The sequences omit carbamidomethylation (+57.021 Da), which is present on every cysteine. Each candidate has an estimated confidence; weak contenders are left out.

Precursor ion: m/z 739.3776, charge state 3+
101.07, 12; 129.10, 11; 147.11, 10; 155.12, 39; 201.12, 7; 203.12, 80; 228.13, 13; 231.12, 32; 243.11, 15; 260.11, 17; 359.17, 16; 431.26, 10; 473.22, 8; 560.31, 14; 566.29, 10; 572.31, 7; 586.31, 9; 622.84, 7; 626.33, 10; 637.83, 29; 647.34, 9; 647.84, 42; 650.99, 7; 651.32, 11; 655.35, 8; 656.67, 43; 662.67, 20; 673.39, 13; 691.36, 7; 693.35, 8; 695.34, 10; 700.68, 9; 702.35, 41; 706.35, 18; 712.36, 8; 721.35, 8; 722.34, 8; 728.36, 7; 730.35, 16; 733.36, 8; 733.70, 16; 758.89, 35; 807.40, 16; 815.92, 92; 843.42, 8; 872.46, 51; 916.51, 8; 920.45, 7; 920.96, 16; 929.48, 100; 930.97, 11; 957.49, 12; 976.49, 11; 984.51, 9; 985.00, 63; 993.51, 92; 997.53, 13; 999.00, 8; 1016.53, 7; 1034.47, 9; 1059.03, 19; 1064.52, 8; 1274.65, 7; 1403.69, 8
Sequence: VMQNLNLEMNNNKIEANVK (confidence 99%)
Elemental formula: C92H158N28O31S2 | Calculated mass: 2215.1089 Da | Precursor error: +0.9 ppm | Explained intensity: 71% | Cleavages seen: 13 of 18 | Precursor neutral mass: 2215.111 Da | Stretches of unproven order: N10-K13, A16-V18
Peak labels: 101.07 = imm Q | 129.10 = y1-H2O | 147.11 = y1 | 203.12 = a2 | 228.13 = internal-NL | 231.12 = b2 | 243.11 = internal-QN | 260.11 = internal-MQ | 359.17 = b3 | 431.26 = y4 | 473.22 = b4 | 560.31 = y5 | 572.31 = y10++ | 586.31 = b5 | 637.83 = y11++ | 662.67 = y17+++ | 673.39 = y6 | 693.35 = y12-H2O++ | 702.35 = y12++ | 706.35 = y18+++ | 733.70 = parent-NH3+++ | 758.89 = y13++ | 807.40 = y14-NH3++ | 815.92 = y14++ | 872.46 = y15++ | 920.96 = y16-NH3++ | 929.48 = y16++ | 984.51 = y17-H2O++ | 985.00 = y17-NH3++ | 993.51 = y17++ | 1059.03 = y18++ | 1274.65 = y11 | 1403.69 = y12

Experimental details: The sample: run type: standard. Precursors were fragmented using HCD. Material: synthetic peptides.